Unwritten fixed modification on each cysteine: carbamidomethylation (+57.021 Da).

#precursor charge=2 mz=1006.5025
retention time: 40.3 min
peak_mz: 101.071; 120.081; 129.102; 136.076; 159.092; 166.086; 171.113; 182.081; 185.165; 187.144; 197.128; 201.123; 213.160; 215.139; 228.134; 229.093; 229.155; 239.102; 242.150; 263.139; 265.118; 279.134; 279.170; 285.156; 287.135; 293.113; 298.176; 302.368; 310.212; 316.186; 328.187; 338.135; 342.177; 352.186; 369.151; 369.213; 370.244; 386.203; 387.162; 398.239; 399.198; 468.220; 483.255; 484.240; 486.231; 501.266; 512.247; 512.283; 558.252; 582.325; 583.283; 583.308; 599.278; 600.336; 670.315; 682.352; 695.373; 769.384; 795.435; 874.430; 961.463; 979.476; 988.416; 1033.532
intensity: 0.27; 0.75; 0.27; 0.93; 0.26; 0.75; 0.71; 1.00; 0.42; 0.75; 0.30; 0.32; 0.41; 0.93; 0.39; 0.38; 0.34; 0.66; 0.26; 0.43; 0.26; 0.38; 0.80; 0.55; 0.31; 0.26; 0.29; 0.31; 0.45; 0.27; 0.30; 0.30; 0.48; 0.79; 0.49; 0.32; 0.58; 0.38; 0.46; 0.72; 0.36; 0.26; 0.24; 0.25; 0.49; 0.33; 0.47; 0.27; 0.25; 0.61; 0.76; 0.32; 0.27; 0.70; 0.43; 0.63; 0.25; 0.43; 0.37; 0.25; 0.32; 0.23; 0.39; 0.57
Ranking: {"TITANVEYSPVSGGGGAVLGY": 0.90}
Modified residues: none; Elemental formula: C89H138N22O31; Theoretical neutral mass: 2010.9898 Da; Intensity explained: 42%; Cleavages seen: 8 of 20; Stretches of unproven order: T1-I2, A4-N5, E7-S9, P10-V18
Labelled peaks:
imm(Y): 136.076
y1: 182.081
a2: 187.144
b2-H2O: 197.128
b2: 215.139
internal GAV: 228.134
internal GGGG: 229.093
y2: 239.102
internal ANV: 285.156
internal TAN: 287.135
b3-H2O: 298.176
b3: 316.186
y3: 352.186
b4-H2O: 369.213
internal TANV: 386.203
b5-H2O: 483.255
b5-NH3: 484.240
b5: 501.266
b6-H2O: 582.325
b6-NH3: 583.308
b6: 600.336
b8-H2O: 874.430
b9-H2O: 961.463
b9: 979.476
y12: 1033.532

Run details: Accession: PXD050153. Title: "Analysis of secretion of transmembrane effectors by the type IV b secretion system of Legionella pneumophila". In terms of species, the sample is from Legionella pneumophila. Protein digestion was performed with trypsin. Fragmentation was carried out by HCD, with Q Exactive as the instrument.